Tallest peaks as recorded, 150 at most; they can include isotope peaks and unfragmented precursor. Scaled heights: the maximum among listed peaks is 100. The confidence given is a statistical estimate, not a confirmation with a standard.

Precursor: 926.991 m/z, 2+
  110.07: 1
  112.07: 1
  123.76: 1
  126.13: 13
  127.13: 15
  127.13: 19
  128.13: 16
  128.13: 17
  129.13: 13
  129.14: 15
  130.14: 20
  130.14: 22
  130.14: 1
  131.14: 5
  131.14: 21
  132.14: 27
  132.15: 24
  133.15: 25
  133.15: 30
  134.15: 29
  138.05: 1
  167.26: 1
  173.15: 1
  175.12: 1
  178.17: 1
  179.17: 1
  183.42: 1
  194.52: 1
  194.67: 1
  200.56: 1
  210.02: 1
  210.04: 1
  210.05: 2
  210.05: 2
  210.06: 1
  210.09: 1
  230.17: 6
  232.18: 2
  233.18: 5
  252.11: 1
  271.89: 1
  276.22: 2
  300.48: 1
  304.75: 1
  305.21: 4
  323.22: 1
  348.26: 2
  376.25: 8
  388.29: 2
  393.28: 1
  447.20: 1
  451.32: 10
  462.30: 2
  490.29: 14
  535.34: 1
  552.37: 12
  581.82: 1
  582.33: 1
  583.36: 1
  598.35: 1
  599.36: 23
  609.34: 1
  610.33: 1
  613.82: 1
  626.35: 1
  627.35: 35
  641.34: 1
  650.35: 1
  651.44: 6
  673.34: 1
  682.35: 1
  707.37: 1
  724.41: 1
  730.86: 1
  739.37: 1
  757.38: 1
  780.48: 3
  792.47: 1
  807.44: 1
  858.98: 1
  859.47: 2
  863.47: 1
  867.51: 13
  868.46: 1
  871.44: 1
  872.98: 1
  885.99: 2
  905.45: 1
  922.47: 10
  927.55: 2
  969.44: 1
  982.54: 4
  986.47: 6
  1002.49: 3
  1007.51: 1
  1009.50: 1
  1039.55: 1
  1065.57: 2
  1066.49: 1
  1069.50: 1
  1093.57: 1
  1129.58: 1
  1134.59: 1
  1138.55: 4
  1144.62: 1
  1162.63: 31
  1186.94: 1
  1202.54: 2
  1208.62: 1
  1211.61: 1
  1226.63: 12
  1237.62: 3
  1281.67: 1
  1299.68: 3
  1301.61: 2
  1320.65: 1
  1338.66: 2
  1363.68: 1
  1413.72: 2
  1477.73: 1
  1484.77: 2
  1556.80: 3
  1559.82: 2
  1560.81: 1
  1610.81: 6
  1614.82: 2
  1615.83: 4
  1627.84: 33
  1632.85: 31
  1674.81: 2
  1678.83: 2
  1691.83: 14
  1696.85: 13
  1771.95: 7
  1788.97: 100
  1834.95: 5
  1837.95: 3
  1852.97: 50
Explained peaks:
451.32 → y(1) +K[+304.2071]
552.37 → y(2) +T
651.44 → y(3) +V
780.48 → y(4) +E
867.51 → y(5) +S
982.54 → y(6) +D
1129.58 → y(7) +M[+15.9949]
1226.63 → y(8) +P
613.82 → y(8)++
1363.68 → y(9) +H
682.35 → y(9)++
1477.73 → y(10) +N
739.37 → y(10)++
376.25 → b(1) +[+304.2071]-A
490.29 → b(2) +N
627.35 → b(3) +H
724.41 → b(4) +P
871.44 → b(5) +M[+15.9949]
986.47 → b(6) +D
1202.54 → b(8) +SE
1301.61 → b(9) +V
535.34 → y(2)-NH3
1065.57 → y(7)-CH4SO
1162.63 → y(8)-CH4SO
1208.62 → y(8)-H2O
581.82 → y(8)-CH4SO++
1299.68 → y(9)-CH4SO
650.35 → y(9)-CH4SO++
673.34 → y(9)-H2O++
1413.72 → y(10)-CH4SO
707.37 → y(10)-CH4SO++
730.86 → y(10)-NH3++
609.34 → b(3)-H2O
610.33 → b(3)-NH3
807.44 → b(5)-CH4SO
922.47 → b(6)-CH4SO
969.44 → b(6)-NH3
1009.50 → b(7)-CH4SO
1138.55 → b(8)-CH4SO
1237.62 → b(9)-CH4SO
1338.66 → b(10)-CH4SO
348.26 → a(1)
462.30 → a(2)
599.36 → a(3)
1852.97 → precursor
110.07 → H immonium
305.21 → intact tag
126.13 → reporter
127.13 → reporter
127.13 → reporter
128.13 → reporter
128.13 → reporter
129.13 → reporter
129.14 → reporter
130.14 → reporter
130.14 → reporter
130.14 → reporter
131.14 → reporter
131.14 → reporter
132.14 → reporter
132.15 → reporter
133.15 → reporter
133.15 → reporter
134.15 → reporter
Putative peptide: [+304.2071]-ANHPM[+15.9949]DSEVTK[+304.2071]
Conf.: 0.99
Not ruled out: none close
PTMs: a TMTpro tag on the N-terminus, oxidation on M5 and a TMTpro tag on K11
Formula: C66[13C]14H131N17[15N]4O26S
Calculated mass: 1851.9646 Da
Intensity explained: 67%
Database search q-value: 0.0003
Organism: Python bivittatus

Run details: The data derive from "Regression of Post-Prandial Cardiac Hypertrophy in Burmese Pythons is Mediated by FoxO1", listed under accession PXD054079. The specimen is from Python bivittatus. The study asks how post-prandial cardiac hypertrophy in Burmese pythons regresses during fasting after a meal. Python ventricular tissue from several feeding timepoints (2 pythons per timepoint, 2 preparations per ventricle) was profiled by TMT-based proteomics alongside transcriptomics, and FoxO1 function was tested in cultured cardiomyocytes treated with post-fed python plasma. Experimental condition: material: heart ventricle tissue; mixed: pooled feeding timepoints (TMT multiplex). Digest: trypsin. The experiment used Q Exactive HF-X as its mass spectrometer. Fragments with a clear isotope pattern were recalculated as singly charged ions.